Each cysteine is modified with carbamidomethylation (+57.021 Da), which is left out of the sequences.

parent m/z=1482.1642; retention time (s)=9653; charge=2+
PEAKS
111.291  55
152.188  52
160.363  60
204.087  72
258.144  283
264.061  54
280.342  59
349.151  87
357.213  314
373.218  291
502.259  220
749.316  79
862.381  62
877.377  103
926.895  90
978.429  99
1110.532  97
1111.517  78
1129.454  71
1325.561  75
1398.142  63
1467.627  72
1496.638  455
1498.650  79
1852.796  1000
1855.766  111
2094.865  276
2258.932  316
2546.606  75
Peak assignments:
- 373.218: y3 +PTR
- 502.259: y4 +E
- 749.316: y6 +SC
- 877.377: y7 +Q
- 978.429: y8 +T
- 1325.561: y11 +AFE
- 1496.638: y13 +GN
- 1852.796: y16 +PCV
- 926.895: y16^2+
- 2094.865: y19 +GGQ
- 258.144: b3 +SVA
- 357.213: b4 +V
- 1110.532: b11
- 349.151: internal YGQ
Peptide candidates: {"SVAVYGQYGGQPCVGNAFETQSCEPTR isolated at M+1": "90%"}
Modifications: only the fixed ones; Molecular formula: C125H188N36O44S2; Calculated mass: 2961.3022 Da; Organism: Homo sapiens; Neutral mass: 2962.314 Da (M+1 peak)

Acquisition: The analysed material came from Homo sapiens. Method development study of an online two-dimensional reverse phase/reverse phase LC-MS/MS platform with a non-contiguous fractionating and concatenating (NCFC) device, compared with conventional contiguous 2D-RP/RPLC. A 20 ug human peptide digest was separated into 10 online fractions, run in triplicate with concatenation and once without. The sample: fraction: 04. Proteins were digested with trypsin. Peptide fragmentation: HCD.